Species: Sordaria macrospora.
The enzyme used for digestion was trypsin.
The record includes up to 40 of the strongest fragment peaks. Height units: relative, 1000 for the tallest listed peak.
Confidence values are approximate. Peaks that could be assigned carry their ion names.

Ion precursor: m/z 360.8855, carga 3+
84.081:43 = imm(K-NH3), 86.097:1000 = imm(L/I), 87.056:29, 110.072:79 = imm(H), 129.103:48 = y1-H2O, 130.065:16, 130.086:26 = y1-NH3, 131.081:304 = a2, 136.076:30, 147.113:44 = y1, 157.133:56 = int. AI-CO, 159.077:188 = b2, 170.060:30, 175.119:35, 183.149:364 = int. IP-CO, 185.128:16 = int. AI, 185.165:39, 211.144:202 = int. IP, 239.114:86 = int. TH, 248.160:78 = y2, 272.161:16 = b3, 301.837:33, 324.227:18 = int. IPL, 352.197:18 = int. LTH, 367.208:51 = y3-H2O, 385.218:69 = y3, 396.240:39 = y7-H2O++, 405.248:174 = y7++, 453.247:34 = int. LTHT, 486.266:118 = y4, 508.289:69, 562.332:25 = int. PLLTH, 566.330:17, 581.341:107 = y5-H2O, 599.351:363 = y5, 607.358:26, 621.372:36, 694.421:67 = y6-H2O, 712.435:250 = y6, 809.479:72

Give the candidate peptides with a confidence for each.
- SAIPLLTHTK (0.99)

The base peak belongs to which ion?
Assignment for m/z 86.097: imm(L/I), i.e. the immonium ion of leucine or isoleucine.

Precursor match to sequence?
Referenced to the computed m/z of 360.8852, the error is +0.7 ppm.

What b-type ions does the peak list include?
b2 and b3.

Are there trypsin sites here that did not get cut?
No, none.